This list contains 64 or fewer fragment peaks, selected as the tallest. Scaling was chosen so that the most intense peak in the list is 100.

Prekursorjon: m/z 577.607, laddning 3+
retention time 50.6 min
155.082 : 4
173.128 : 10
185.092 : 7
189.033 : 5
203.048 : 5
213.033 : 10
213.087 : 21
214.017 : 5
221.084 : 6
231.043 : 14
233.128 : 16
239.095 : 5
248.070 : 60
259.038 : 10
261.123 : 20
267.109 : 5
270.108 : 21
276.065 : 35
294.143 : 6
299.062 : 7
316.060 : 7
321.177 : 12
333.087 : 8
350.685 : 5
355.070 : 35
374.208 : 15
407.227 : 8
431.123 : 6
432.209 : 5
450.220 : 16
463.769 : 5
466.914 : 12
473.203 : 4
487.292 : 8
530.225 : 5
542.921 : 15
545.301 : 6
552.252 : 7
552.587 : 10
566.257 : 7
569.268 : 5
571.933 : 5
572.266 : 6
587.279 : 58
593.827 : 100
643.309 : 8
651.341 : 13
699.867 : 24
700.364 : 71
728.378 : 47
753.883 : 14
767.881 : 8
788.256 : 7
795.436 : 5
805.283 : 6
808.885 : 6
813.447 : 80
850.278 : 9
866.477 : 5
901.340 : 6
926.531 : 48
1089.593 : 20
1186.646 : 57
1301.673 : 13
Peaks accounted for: 321.177 y3, 450.220 y4, 587.279 y5, 294.143 y5 2+, 700.364 y6, 350.685 y6 2+, 813.447 y7, 407.227 y7 2+, 926.531 y8, 463.769 y8 2+, 1089.593 y9, 545.301 y9 2+, 1186.646 y10, 593.827 y10 2+, 1301.673 y11, 651.341 y11 2+, 699.867 y12 2+, 466.914 y12 3+, 728.378 y13 2+, 276.065 b2, 333.087 b3, 805.283 b7, 432.209 y4-H2O, 569.268 y5-H2O, 795.436 y7-H2O, 259.038 b2-NH3, 316.060 b3-NH3, 788.256 b7-NH3, 901.340 b8-NH3, 248.070 a2, 571.933 p-NH3 3+, 155.082 int(GP), 185.092 int(PD-CO), 213.087 int(PD), 233.128 int(PY-CO), 261.123 int(PY), 267.109 int(HE), 270.108 int(GPD), 374.208 int(PYI), 473.203 int(PDPY), 487.292 int(PYII), 572.266 p-NH3 3+ 13C
Assignment: N[+0.9840]C[+57.0215]GPDPYIIIHESSK
Estimated probability: 99%
Other candidates: none
Molecular formula: C75H115N19O26S
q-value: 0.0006

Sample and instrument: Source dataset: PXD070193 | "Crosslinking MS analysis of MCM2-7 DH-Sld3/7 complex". Source organism: Saccharomyces cerevisiae. Sample details: run type: fraction series; material: purified MCM2-7 double hexamer-Sld3/Sld7 protein complex; treatment: BS3 crosslinking; dose: 5 mM BS3; extract: tryptic peptides, size exclusion enriched crosslinked peptides; fraction: SEC fraction 10. The digesting enzyme was trypsin. The instrument was Orbitrap Fusion Lumos.